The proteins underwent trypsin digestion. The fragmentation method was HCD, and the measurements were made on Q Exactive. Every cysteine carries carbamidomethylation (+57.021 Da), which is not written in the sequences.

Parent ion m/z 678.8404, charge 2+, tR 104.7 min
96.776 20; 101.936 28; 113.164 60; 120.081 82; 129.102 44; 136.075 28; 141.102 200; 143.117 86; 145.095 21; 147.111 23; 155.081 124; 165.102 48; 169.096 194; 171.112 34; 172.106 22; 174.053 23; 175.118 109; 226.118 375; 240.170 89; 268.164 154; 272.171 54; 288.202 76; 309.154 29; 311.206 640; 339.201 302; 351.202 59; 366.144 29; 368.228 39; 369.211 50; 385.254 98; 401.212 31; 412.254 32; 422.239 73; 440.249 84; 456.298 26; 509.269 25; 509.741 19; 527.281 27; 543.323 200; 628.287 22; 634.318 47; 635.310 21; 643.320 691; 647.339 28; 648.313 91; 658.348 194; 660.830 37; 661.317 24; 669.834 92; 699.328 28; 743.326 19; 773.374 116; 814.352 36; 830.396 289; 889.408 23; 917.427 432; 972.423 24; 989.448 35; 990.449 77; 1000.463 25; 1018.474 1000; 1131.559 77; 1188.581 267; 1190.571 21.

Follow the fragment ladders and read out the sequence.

A precursor at m/z 678.8404 with charge 2+ means a neutral mass of 1355.666 Da.

y fragments, read from the C-terminus, starting with one water and one proton (19.018):
y1 175.118: +156.100 = R
y2 288.202: +113.084 = L/I
y3 385.254: +97.052 = P
y5 543.323: +158.069 = a mass that would fit A + S, or G + T
y6 658.348: +115.025 = D
y7 773.374: +115.026 = maybe D
y8 830.396: +57.022 = G
y9 917.427: +87.031 = S
y10 1018.474: +101.047 = T
y11 1131.559: +113.085 = L/I
y12 1188.581: +57.022 = G
Difference between MH+ and the last y ion: 168.09 = a mass that would fit A + P

In the b series, reading runs from the N-terminus and begins at a proton (1.007):
b2 169.096: +168.089 = a mass that would fit A + P
b3 226.118: +57.022 = G
b4 339.201: +113.083 = L/I
b5 440.249: +101.048 = T
b6 527.281: +87.032 = S
b8 699.328: +172.047 = a mass that would fit D + G
b9 814.352: +115.024 = D
b11 972.423: +158.071 = a mass that would fit A + S, or G + T
Step from the last b ion to MH+ less water: 366.24 = a gap, left open

Result: [168.089]GLTSG[115.026]D[158.071]PLR, incomplete where a mass is shown. Mass does not tell L from I, so L stands for either.

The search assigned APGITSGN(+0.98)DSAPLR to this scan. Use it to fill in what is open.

168.089: AP, 168.090 by calculation
115.026: N(+0.98), 115.027 by calculation
158.071: SA, 158.069 by calculation
Its calculated mass is 1355.668 Da, and the precursor gives 1355.666.

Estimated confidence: 0.99
Identified fragments: 175.12 (y1), 288.20 (y2), 385.25 (y3), 543.32 (y5), 658.35 (y6), 773.37 (y7), 830.40 (y8), 917.43 (y9), 1018.47 (y10), 509.74 (y10^2+), 1131.56 (y11), 1188.58 (y12), 643.32 (y13^2+), 169.10 (b2), 226.12 (b3), 339.20 (b4), 440.25 (b5), 527.28 (b6), 699.33 (b8), 814.35 (b9), 972.42 (b11), 368.23 (y3-NH3), 1000.46 (y10-H2O), 634.32 (y13-H2O^2+), 422.24 (b5-H2O), 509.27 (b6-H2O), 141.10 (a2), 311.21 (a4), 412.25 (a5), 669.83 (precursor-H2O^2+), 143.12 (int. GI-CO), 155.08 (int. PG), 171.11 (int. GI), 268.16 (int. PGI), 369.21 (int. PGIT)